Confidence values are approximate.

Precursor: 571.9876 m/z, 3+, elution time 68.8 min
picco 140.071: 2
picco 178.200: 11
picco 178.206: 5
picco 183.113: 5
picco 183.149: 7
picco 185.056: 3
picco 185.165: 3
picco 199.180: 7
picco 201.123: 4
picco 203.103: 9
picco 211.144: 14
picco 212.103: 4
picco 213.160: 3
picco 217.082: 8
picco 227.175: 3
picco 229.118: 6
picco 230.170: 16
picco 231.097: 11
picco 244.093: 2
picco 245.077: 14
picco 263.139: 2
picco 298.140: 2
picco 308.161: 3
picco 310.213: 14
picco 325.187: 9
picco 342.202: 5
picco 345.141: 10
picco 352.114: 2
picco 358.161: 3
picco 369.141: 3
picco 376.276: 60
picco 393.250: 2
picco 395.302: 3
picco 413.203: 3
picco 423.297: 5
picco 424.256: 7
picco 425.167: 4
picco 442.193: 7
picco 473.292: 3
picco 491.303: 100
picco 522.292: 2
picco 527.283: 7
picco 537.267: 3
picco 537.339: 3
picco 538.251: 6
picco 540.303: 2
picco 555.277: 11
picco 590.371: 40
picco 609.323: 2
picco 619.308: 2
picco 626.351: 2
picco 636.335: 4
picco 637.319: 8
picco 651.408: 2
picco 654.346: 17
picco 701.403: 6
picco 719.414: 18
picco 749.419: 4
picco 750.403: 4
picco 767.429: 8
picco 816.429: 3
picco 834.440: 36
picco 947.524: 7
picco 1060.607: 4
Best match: TENPLVLIDEVDK[TMT6plex] (confidence 0.99)
PTMs: a TMT 6/10/11-plex tag on K13; Elemental formula: C73[13C]4H129N16[15N]O26; Calculated mass: 1712.9399 Da; Explained intensity: 91%; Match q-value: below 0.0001; From protein: Lon protease homolog, mitochondrial (Lonp1, Q8CGK3); Protein positions: 571-583; Precursor neutral mass: 1712.941 Da
Identified fragments: 183.149 internal PL-CO, 185.165 internal LV-CO, 199.180 internal LI-CO, 201.123 internal ID-CO, 203.103 a2, 211.144 internal PL, 212.103 internal NP, 213.160 internal LV, 217.082 internal DE-CO, 227.175 internal LI, 229.118 internal ID, 230.170 intact tag, 231.097 b2, 244.093 internal EN, 245.077 internal DE, 310.213 internal PLV, 325.187 internal NPL, 342.202 internal LID, 345.141 b3, 358.161 internal IDE, 376.276 y1, 423.297 internal PLVL, 424.256 internal NPLV, 425.167 b4-NH3, 442.193 b4, 473.292 y2-H2O, 491.303 y2, 522.292 y7-NH3^2, 527.283 a5, 537.267 b5-H2O, 538.251 b5-NH3, 555.277 b5, 590.371 y3, 626.351 a6, 636.335 b6-H2O, 637.319 b6-NH3, 651.408 internal PLVLID, 654.346 b6, 701.403 y4-H2O, 719.414 y4, 749.419 b7-H2O, 750.403 b7-NH3, 767.429 b7, 816.429 y5-H2O, 834.440 y5, 947.524 y6, 1060.607 y7

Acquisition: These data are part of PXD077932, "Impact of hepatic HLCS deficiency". The sample derives from Mus musculus. Recorded for this sample: run type: fraction series; material: liver; genotype: Hlcs floxed; time: 24 h fasted; tmt mix: eGFP-injected control and iCre-injected Hlcs liver knockout; fraction: 22. The digestion used trypsin. Instrument: Orbitrap Fusion Lumos; fragmentation: HCD.